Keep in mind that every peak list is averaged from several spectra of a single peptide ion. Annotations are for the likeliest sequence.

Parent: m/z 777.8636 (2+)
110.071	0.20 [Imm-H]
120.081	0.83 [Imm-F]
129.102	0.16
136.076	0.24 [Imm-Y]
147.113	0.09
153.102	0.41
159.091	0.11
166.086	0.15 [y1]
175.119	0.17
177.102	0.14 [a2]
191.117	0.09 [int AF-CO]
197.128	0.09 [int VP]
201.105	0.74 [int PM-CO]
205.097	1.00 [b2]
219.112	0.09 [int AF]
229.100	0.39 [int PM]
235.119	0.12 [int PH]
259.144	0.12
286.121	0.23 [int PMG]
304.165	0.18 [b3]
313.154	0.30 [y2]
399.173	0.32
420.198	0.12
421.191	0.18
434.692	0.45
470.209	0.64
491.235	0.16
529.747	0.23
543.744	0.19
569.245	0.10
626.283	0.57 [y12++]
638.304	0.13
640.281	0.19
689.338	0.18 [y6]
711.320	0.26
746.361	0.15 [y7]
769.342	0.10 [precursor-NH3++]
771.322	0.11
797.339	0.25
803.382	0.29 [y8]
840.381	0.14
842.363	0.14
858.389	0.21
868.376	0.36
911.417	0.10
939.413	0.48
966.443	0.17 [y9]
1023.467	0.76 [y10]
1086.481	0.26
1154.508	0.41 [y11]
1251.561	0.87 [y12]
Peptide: FGVPMGYGGPHAAFF (high)
Modifications: none | Theoretical neutral mass: 1553.7126 Da | Explained intensity: 58% | Protein: Glycine dehydrogenase (decarboxylating) (gcvP, P33195) | Organism: Escherichia coli

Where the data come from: The sample derives from Escherichia coli. Ion dissociation was performed by HCD.